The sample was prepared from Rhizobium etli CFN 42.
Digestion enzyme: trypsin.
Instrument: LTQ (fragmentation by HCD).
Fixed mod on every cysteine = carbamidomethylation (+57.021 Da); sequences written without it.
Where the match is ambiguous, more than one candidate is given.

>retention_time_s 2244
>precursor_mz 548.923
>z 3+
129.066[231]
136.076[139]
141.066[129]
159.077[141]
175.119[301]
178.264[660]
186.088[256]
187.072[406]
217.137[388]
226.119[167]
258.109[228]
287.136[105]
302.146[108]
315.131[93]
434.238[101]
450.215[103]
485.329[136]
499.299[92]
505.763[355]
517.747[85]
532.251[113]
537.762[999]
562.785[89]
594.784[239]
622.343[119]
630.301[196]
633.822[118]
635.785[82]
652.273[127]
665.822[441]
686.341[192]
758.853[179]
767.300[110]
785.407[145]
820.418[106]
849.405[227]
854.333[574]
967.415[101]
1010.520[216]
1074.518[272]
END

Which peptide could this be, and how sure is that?
GAGEAANPQYHVQM[Oxidation]R
Match confidence: secure

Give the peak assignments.
129.066,b2+
136.076,immonium Y
159.077,internal GE-CO
175.119,y1+
186.088,b3+
187.072,internal GE
226.119,internal PQ
258.109,internal AGE
287.136,a4+
315.131,b4+
450.215,y3+
505.763,y8-CH4SO++
532.251,y4-NH3+
537.762,y8++
562.785,y9-CH4SO++
594.784,y9++
622.343,y5-CH4SO+
630.301,y10++
633.822,y11-CH4SO++
665.822,y11++
686.341,y5+
758.853,y13++
785.407,y6-CH4SO+
849.405,y6+
1010.520,y8-CH4SO+
1074.518,y8+

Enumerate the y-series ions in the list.
y1, y3, y5, y6, y8, y9, y10, y11 and y13.

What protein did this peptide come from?
Hypothetical conserved protein (RHE_CH04117, Q2K2S6), residues 55 to 69.